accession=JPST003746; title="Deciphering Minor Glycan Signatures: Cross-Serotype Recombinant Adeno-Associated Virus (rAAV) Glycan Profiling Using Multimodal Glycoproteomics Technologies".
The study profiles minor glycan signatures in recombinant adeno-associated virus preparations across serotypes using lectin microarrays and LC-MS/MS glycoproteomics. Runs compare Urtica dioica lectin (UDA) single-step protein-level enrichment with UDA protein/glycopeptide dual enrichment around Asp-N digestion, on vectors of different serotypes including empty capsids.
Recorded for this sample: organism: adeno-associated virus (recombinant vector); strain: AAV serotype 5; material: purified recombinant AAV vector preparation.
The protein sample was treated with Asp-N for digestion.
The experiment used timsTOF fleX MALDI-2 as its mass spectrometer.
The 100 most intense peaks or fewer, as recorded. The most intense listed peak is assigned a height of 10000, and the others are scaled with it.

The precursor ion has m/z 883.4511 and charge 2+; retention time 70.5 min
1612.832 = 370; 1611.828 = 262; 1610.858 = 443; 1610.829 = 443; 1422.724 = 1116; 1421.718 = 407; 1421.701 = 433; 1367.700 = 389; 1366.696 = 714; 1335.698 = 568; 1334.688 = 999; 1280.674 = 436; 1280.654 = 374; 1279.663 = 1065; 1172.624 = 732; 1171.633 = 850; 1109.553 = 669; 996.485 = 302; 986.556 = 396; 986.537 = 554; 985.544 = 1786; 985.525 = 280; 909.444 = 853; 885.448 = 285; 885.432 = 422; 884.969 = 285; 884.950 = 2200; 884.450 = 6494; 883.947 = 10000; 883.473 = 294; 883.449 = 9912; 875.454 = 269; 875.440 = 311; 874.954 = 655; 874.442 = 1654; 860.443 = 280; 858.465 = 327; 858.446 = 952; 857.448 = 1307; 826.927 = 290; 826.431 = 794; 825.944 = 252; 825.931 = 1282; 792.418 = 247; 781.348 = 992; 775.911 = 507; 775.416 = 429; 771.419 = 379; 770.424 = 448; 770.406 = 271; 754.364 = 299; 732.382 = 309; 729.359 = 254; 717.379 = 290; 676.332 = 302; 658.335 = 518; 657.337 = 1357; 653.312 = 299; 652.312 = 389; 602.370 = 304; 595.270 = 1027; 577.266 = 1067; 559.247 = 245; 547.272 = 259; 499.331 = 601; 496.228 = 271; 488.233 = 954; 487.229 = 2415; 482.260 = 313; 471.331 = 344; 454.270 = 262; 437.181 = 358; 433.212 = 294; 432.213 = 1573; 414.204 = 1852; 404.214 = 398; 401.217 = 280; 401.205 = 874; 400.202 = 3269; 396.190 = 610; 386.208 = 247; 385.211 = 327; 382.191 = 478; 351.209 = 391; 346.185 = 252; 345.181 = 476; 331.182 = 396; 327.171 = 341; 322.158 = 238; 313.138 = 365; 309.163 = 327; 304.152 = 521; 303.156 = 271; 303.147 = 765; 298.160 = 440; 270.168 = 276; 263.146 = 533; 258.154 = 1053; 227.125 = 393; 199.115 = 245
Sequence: DTKSYWKSLGISPFH
Confidence in the match: 0.99
Alternatives: -
PTMs: none
Molecular formula: C83H120N20O23
Precursor mass error: +2.3 ppm
Matched intensity: 77%
Bonds covered: 13 of 14
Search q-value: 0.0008
Measured neutral mass: 1764.888 Da
Stretches of unproven order: G10-I11
Ion assignments: 303.147 -> y2, 327.171 -> b3-H2O, 345.181 -> b3, 346.185 -> b3 13C, 400.202 -> y3, 401.205 -> y3 13C, 404.214 -> a4, 414.204 -> b4-H2O, 432.213 -> b4, 433.212 -> b4 13C, 437.181 -> internal SYW, 487.229 -> y4, 488.233 -> y4 13C, 577.266 -> b5-H2O, 595.270 -> b5, 657.337 -> y6, 658.335 -> y6 13C, 732.382 -> b13++, 770.424 -> y7, 775.416 -> y13++, 775.911 -> y13++ 13C, 781.348 -> b6, 825.931 -> y14++, 826.431 -> y14++ 13C, 826.927 -> y14++ 13C2, 857.448 -> y8, 858.446 -> y8 13C, 874.442 -> precursor-H2O++, 883.449 -> precursor++, 883.947 -> precursor++ 13C, 884.450 -> precursor++ 13C2, 884.950 -> precursor++ 13C3, 909.444 -> b7, 985.544 -> y9, 986.556 -> y9 13C, 996.485 -> b8, 1109.553 -> b9, 1171.633 -> y10, 1279.663 -> b11, 1280.674 -> b11 13C, 1334.688 -> y11, 1335.698 -> y11 13C, 1366.696 -> b12, 1367.700 -> b12 13C, 1421.718 -> y12, 1610.829 -> b14, 1611.828 -> b14 13C, 1612.832 -> b14 13C2